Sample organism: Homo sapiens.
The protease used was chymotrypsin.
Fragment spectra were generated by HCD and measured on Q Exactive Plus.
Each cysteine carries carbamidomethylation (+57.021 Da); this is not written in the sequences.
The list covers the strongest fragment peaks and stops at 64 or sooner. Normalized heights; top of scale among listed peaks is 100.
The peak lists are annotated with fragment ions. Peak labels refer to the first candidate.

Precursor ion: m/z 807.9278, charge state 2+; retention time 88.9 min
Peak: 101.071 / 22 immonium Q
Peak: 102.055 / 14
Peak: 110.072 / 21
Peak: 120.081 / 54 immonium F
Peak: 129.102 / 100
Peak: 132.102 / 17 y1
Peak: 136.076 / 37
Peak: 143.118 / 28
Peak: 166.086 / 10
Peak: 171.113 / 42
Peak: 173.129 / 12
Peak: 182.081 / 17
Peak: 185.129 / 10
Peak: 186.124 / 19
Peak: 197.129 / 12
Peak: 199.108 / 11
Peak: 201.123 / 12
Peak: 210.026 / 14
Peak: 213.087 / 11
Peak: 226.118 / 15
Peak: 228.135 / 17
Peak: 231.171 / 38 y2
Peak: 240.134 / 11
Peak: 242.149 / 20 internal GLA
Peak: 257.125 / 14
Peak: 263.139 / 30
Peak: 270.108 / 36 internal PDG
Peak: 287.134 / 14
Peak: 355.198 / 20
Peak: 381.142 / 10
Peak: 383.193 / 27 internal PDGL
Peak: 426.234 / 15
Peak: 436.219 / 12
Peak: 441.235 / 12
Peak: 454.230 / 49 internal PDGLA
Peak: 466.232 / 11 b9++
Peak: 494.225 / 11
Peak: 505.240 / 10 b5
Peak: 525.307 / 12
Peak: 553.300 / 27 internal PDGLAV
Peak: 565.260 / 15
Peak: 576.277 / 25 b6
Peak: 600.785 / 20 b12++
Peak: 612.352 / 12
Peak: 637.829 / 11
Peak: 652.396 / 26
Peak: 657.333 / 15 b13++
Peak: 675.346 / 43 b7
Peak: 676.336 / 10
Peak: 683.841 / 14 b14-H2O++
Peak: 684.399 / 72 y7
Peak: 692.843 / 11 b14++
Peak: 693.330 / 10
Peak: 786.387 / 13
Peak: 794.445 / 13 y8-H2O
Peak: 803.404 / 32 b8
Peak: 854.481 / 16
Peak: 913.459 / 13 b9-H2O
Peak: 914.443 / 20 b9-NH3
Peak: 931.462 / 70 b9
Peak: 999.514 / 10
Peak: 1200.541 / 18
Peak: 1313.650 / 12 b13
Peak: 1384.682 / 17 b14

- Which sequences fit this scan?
  GDFGKAVQQPDGLAVL [0.99]

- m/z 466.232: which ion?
  m/z 466.232 is b9++: the first 9 residues (GDFGKAVQQ), charge 2+.

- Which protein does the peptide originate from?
  Carbonic anhydrase 2 (CA2, P00918), residues 128 to 143.

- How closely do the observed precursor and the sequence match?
  Expected m/z 807.9279; deviation -0.2 ppm.